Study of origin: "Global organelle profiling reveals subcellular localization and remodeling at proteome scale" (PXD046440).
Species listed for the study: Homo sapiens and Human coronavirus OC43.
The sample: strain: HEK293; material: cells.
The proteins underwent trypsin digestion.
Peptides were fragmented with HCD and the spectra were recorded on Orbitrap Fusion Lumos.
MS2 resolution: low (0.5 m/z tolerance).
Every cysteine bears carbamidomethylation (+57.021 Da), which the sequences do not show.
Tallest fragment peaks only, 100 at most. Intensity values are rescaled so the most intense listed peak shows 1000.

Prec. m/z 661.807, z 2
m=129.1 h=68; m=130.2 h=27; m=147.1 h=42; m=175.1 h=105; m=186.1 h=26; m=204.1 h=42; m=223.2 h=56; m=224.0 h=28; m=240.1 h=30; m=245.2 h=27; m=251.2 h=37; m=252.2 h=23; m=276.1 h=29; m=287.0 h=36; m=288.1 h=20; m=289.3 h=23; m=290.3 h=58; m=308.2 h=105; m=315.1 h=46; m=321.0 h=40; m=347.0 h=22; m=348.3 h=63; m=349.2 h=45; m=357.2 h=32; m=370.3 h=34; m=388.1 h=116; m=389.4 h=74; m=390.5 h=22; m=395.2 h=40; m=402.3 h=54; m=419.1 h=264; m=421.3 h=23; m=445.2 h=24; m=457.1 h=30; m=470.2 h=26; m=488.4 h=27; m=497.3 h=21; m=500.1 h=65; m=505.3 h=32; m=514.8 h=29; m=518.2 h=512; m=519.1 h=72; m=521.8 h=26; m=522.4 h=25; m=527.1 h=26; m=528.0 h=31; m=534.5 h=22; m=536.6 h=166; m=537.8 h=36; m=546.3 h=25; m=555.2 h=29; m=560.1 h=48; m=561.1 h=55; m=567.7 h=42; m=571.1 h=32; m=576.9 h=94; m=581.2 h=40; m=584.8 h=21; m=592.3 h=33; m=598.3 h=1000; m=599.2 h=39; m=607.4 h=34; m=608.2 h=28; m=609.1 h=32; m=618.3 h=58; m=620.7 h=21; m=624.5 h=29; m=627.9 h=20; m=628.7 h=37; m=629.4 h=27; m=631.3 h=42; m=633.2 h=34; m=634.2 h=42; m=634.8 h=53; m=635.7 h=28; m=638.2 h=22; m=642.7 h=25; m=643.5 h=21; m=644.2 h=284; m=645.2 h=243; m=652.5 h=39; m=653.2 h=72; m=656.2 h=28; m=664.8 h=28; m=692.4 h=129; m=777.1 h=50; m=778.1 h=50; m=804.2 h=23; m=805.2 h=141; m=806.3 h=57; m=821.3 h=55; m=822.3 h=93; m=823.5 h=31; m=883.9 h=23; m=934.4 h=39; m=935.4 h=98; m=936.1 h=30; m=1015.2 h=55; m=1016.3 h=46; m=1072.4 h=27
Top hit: GLHSCHIPGCGK
Conf.: near certain
Lower-ranked matches: none in contention
Formula: C54H87N19O16S2
Explained intensity: 22%
Measured neutral mass: 1321.599 Da
Residues whose order the peaks leave open: G1-L2, G9-C10
Peak annotations: y1-H2O+ 129.1 | y1+ 147.1 | y2-H2O+ 186.1 | y2+ 204.1 | b3+ 308.2 | b4+ 395.2 | y4+ 421.3 | y5+ 518.2 | y5+ 13C 519.1 | b5+ 555.2 | y10++ 576.9 | y6+ 631.3 | b6+ 692.4 | b7+ 805.2 | b7+ 13C 806.3